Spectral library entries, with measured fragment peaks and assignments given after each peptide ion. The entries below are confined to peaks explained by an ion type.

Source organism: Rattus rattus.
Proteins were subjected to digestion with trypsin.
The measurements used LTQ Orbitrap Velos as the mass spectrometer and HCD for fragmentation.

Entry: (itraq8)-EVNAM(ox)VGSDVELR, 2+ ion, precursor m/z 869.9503
102.055 / 8 (immonium E)
112.087 / 10 (immonium R-NH3)
157.097 / 9 (internal VG)
158.092 / 48 (y1-NH3)
175.119 / 100 (y1)
186.088 / 9 (internal NA)
187.108 / 12 (internal DV-CO)
201.123 / 15 (internal VE-CO)
211.108 / 6 (internal VE-H2O)
214.119 / 14 (internal VN)
215.103 / 7 (internal DV)
229.117 / 25 (internal VE)
242.077 / 16 (internal GSD-H2O)
260.088 / 12 (internal GSD)
271.177 / 24 (y2-NH3)
285.156 / 6 (internal VNA)
288.203 / 83 (y2)
305.210 / 6 (intact tag)
359.155 / 14 (internal VGSD)
406.258 / 14 (a1)
434.252 / 86 (b1)
505.326 / 7 (a2)
516.314 / 43 (y4)
533.321 / 17 (b2)
631.341 / 11 (y5)
647.363 / 27 (b3)
718.399 / 11 (b4)
801.441 / 5 (b5-CH4SO)
Conf.: 0.99

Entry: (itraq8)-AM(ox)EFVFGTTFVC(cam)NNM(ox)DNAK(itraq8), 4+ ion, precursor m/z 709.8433
102.055 / 5 (immonium E)
133.043 / 11 (immonium C(cam))
177.102 / 4 (internal FG-CO)
205.098 / 9 (internal FG)
219.150 / 17 (internal FV-CO)
221.129 / 9 (internal TF-CO)
231.113 / 5 (internal TF-H2O)
247.144 / 7 (internal FV)
249.123 / 13 (internal TF)
260.109 / 5 (internal VC(cam))
275.082 / 6 (internal C(cam)N)
277.086 / 7 (internal M(ox)E)
305.209 / 12 (intact tag)
376.247 / 39 (b1)
389.126 / 5 (internal C(cam)NN)
449.734 / 7 (y5^2)
451.316 / 63 (y1)
459.285 / 7 (b2-CH4SO)
522.353 / 29 (y2)
523.282 / 27 (b2)
588.327 / 21 (b3-CH4SO)
619.370 / 5 (y3-NH3)
624.336 / 7 (a3)
636.395 / 22 (y3)
652.325 / 100 (b3)
735.396 / 24 (b4-CH4SO)
751.424 / 19 (y4)
771.399 / 15 (a4)
799.395 / 79 (b4)
834.466 / 22 (y5-CH4SO)
870.466 / 10 (a5)
898.465 / 63 (b5)
1045.538 / 12 (b6)
Conf.: 0.99

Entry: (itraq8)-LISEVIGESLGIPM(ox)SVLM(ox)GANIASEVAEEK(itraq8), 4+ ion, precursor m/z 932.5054
102.055 / 8 (immonium E)
171.112 / 8 (internal IG)
187.071 / 12 (internal GE)
199.071 / 12 (internal SE-H2O)
201.125 / 8 (internal IS)
217.082 / 13 (internal SE)
245.096 / 34 (internal PM(ox))
256.093 / 17 (internal GES-H2O)
258.145 / 7 (internal SLG)
274.104 / 7 (internal GES)
305.211 / 9 (intact tag)
314.117 / 11 (internal PM(ox)S-H2O)
332.126 / 12 (internal PM(ox)S)
418.295 / 32 (b1)
431.195 / 17 (internal PM(ox)SV)
451.314 / 50 (y1)
531.378 / 39 (b2)
544.283 / 9 (internal PM(ox)SVL)
562.348 / 7 (y2-H2O)
580.358 / 43 (y2)
691.387 / 7 (y3-H2O)
709.402 / 35 (y3)
747.453 / 64 (b4)
780.437 / 58 (y4)
818.518 / 6 (a5)
846.520 / 100 (b5)
879.498 / 12 (y5)
880.488 / 7 (y5 isotope)
959.606 / 74 (b6)
1016.630 / 23 (b7)
1095.585 / 24 (y7)
1145.660 / 17 (b8)
1166.619 / 16 (y8)
1167.637 / 7 (y8 isotope)
1214.684 / 23 (b9-H2O)
1232.704 / 14 (b9)
1402.811 / 19 (b11)
Conf.: 0.99

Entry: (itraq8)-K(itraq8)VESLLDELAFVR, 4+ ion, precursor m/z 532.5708
102.055 / 20 (immonium E)
158.092 / 10 (y1-NH3)
175.119 / 45 (y1)
191.119 / 10 (internal AF-CO)
199.071 / 7 (internal ES-H2O)
217.083 / 7 (internal ES)
219.113 / 13 (internal AF)
229.118 / 7 (internal VE)
245.076 / 15 (internal DE)
257.161 / 18 (y2-NH3)
274.188 / 19 (y2)
305.210 / 13 (intact tag)
358.159 / 9 (internal LDE)
369.257 / 84 (b1^2)
404.232 / 6 (y3-NH3)
418.790 / 41 (b2^2)
421.257 / 45 (y3)
483.312 / 67 (b3^2)
492.293 / 100 (y4)
517.824 / 77 (b4-H2O^2)
526.829 / 83 (b4^2)
574.365 / 19 (b5-H2O^2)
583.371 / 48 (b5^2)
605.378 / 38 (y5)
639.914 / 16 (b6^2)
697.426 / 91 (b7^2)
716.407 / 8 (y6-H2O)
734.420 / 23 (y6)
737.506 / 6 (b1)
761.948 / 48 (b8^2)
818.488 / 9 (b9^2)
849.449 / 30 (y7)
962.526 / 7 (y8)
Conf.: 0.99